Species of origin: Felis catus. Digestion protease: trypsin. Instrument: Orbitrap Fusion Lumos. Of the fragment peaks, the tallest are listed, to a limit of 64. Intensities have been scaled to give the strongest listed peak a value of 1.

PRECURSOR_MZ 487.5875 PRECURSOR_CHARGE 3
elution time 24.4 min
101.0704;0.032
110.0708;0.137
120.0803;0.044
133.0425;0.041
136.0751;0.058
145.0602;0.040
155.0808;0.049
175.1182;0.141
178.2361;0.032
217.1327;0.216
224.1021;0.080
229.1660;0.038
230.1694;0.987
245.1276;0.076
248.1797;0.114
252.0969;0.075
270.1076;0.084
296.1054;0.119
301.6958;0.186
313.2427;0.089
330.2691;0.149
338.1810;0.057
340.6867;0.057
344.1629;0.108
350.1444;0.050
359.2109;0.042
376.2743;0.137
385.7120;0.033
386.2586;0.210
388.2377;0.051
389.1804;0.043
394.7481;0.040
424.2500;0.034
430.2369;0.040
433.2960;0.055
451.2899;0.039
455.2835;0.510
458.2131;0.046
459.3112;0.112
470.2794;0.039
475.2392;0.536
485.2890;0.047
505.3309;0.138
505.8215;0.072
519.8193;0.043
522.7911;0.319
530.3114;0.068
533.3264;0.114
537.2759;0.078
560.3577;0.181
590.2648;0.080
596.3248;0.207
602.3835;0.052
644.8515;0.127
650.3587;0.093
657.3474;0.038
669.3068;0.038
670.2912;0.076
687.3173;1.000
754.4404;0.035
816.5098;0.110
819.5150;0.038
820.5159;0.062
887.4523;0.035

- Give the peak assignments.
  * 175.12 = y1
* 338.18 = y2
* 475.24 = y3
* 590.26 = y4
* 687.32 = y5
* 344.16 = y5++
* 522.79 = y6++
* 596.32 = y7++
* 644.85 = y8++
* 430.24 = y8+++
* 270.11 = b3
* 458.21 = y3-NH3
* 669.31 = y5-H2O
* 670.29 = y5-NH3
* 252.10 = b3-H2O
* 145.06 = a2
* 350.14 = PDH internal
* 602.38 = PFK(tmt) internal
* 110.07 = imm(H)
* 120.08 = imm(F)
* 136.08 = imm(Y)
* 230.17 = intact tag

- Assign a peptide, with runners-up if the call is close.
  DGPFK(tmt)PDHYR - high, 99%